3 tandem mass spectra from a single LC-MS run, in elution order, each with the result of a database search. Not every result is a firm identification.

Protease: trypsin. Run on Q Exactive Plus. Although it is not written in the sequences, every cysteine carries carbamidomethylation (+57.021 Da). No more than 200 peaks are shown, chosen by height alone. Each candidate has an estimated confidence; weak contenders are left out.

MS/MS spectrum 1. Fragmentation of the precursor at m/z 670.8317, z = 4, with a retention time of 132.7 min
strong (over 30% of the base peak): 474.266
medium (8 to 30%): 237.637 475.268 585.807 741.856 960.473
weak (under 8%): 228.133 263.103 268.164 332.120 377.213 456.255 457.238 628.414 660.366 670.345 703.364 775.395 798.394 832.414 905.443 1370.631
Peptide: YVSHFETDGPHVLLYFDSVPTTR 0.90
Mods: none
Precursor error: +0.3 ppm
Backbone bonds with an ion: 6 of 22
Annotation: 377.213 [y3 +TTR] | 474.266 [y4 +P] | 237.637 [y4 2+] | 660.366 [y6 +SV] | 775.395 [y7 +D] | 741.856 [b13 2+] | 798.394 [b14 2+ +L] | 456.255 [y4-H2O] | 457.238 [y4-NH3] | 263.103 [internal FD] | 475.268 [y4 isotope]

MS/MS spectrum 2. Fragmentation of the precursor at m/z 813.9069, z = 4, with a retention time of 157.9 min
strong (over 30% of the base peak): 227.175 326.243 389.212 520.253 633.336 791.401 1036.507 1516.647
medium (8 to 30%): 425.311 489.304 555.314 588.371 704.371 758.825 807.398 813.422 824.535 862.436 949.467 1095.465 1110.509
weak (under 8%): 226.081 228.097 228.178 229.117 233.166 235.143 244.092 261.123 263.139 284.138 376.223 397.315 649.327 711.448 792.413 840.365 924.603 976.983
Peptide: LLVVYPW[Oxidation]TQRYFDSFGDLSSASAIMGNAK 0.75 or LLVVYP[Oxidation]WTQRYFDSFGDLSSASAIMGNAK 0.15
Annotation (best match): 389.212 [y4] | 520.253 [y5 +M] | 633.336 [y6 +I] | 704.371 [y7 +A] | 791.401 [y8 +S] | 862.436 [y9 +A] | 949.467 [y10 +S] | 1036.507 [y11 +S] | 227.175 [b2 +LL] | 326.243 [b3 +V] | 425.311 [b4 +V] | 588.371 [b5 +Y] | 397.315 [a4] | 229.117 [internal DL] | 235.143 [internal VY-CO] | 261.123 [internal YP] | 263.139 [internal VY] | 228.178 [b2 isotope]

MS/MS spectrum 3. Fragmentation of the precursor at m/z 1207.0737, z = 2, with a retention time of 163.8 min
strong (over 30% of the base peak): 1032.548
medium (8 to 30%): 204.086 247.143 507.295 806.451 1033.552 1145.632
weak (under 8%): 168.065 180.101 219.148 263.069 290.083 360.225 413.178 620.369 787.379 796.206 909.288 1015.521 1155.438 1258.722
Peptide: VFIM[Oxidation]DDCEEIIPEWLNFVK 0.90
Mods: oxidation on M4
Precursor error: -2.2 ppm
Backbone bonds with an ion: 8 of 18
Annotation: 507.295 [y4] | 620.369 [y5 +L] | 806.451 [y6 +W] | 1032.548 [y8 +PE] | 1145.632 [y9 +I] | 1258.722 [y10 +I] | 247.143 [b2 +VF] | 360.225 [b3 +I] | 1155.438 [b9] | 1015.521 [y8-NH3] | 219.148 [a2] | 263.069 [internal M[Oxidation]D] | 413.178 [internal PEW] | 787.379 [internal PEWLNF] | 1033.552 [y8 isotope]